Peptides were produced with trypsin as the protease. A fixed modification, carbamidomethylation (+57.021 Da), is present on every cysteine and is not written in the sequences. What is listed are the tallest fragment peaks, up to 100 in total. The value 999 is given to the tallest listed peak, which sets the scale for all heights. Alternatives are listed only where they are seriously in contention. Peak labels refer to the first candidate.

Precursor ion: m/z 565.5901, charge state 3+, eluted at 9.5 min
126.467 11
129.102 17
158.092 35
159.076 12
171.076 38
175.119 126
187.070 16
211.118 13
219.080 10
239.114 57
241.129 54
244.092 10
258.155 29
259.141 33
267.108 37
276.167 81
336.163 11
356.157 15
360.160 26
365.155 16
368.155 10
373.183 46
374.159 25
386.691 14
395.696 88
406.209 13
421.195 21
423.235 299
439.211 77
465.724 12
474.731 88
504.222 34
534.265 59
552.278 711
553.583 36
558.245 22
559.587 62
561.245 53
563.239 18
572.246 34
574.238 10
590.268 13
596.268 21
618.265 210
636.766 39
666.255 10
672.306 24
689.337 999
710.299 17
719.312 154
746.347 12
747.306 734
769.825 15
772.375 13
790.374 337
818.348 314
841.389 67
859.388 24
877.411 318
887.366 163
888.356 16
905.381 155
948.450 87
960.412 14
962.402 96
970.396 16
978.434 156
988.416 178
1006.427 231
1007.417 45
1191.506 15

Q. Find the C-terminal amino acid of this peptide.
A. Arginine, written R.

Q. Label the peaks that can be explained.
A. y1 +R 175.119, y2 +T 276.167, y3 +F 423.235, y4 +E 552.278, y5 +H 689.337, y6 +T 790.374, y6^2 395.696, y7 +S 877.411, y7^2 439.211, y8 +A 948.450, y8^2 474.731, y11^2 +GGE 596.268, y13^2 +DM 719.312, b2 +TR 258.155, b3 +D 373.183, b4 +M 504.222, b5 +G 561.245, b6 +G 618.265, b7 +E 747.306, b7^2 374.159, b8 +A 818.348, b9 +S 905.381, b10 +T 1006.427, b11^2 +H 572.246, b12^2 +E 636.766, b13^2 +F 710.299, y1-NH3 158.092, y2-NH3 259.141, y3-NH3 406.209, y4-H2O 534.265, y5-NH3 672.306, y5-H2O^2 336.163, y6-H2O 772.375, y6-H2O^2 386.691, y8-H2O^2 465.724, b2-NH3 241.129, b3-NH3 356.157, b7-H2O^2 365.155, b9-H2O 887.366, b9-NH3 888.356, b10-H2O 988.416, b11-H2O^2 563.239, a6 590.268, a10 978.434, parent-H2O^3 559.587, int. AS 159.076, int. GE 187.070, int. TH-CO 211.118, int. TH 239.114, int. GGE 244.092, int. HE 267.108, int. THE 368.155

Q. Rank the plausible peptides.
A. TRDMGGEASTHEFTR - confident

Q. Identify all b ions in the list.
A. b2, b3, b4, b5, b6, b7, b8, b9, b10, b11, b12 and b13.

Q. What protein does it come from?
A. Isocitrate dehydrogenase [NAD] subunit 1, mitochondrial (SMACR_01458, A0A8S8ZN47), residues 361 to 375.